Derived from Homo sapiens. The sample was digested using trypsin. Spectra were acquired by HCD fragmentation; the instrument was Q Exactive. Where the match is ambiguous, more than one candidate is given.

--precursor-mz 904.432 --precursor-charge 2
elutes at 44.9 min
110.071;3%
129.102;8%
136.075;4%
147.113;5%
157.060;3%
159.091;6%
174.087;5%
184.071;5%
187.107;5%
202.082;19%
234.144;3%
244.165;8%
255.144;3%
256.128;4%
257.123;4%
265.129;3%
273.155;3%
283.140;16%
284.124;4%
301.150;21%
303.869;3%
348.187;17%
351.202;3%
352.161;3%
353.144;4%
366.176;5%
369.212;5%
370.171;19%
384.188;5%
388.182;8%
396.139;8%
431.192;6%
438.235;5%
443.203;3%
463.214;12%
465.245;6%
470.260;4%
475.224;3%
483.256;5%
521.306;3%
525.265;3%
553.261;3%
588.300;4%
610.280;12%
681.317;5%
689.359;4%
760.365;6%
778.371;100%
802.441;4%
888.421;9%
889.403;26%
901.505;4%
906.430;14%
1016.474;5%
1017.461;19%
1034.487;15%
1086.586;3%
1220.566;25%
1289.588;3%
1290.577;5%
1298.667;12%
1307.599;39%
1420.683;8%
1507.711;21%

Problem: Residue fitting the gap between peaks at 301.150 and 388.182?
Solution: The spacing of 87.032 matches serine (S), whose residue mass is 87.032.

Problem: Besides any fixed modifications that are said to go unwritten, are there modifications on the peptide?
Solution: Negative.

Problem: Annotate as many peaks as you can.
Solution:
m/z 129.102: y1-H2O
m/z 147.113: y1
m/z 159.091: immonium W
m/z 174.087: a2
m/z 184.071: b2-H2O
m/z 187.107: int SV
m/z 202.082: b2
m/z 234.144: y2
m/z 257.123: int QQ
m/z 273.155: a3
m/z 283.140: b3-H2O
m/z 284.124: b3-NH3
m/z 301.150: b3
m/z 348.187: y4
m/z 370.171: b4-H2O
m/z 388.182: b4
m/z 431.192: int PAFD
m/z 443.203: int WQQ
m/z 463.214: y5
m/z 483.256: b5-H2O
m/z 588.300: b6
m/z 610.280: y6
m/z 681.317: y7
m/z 760.365: y8-H2O
m/z 778.371: y8
m/z 888.421: y9-H2O
m/z 889.403: y9-NH3
m/z 906.430: y9
m/z 1016.474: y10-H2O
m/z 1017.461: y10-NH3
m/z 1034.487: y10
m/z 1220.566: y11
m/z 1289.588: y12-H2O
m/z 1290.577: y12-NH3
m/z 1307.599: y12
m/z 1420.683: y13
m/z 1507.711: y14

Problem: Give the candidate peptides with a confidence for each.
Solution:
1. NSVSLSWQQPAFDGGSK (confidence 99%)

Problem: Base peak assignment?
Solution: m/z: 778.371 | Ion: y8 | Description: the last 8 residues (PAFDGGSK), charge 1+

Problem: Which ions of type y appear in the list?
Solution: y1, y2, y4, y5, y6, y7, y8, y9, y10, y11, y12, y13 and y14.

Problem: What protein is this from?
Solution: Titin (TTN, Q8WZ42), residues 27709 to 27725.

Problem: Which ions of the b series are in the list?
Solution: b2, b3, b4 and b6.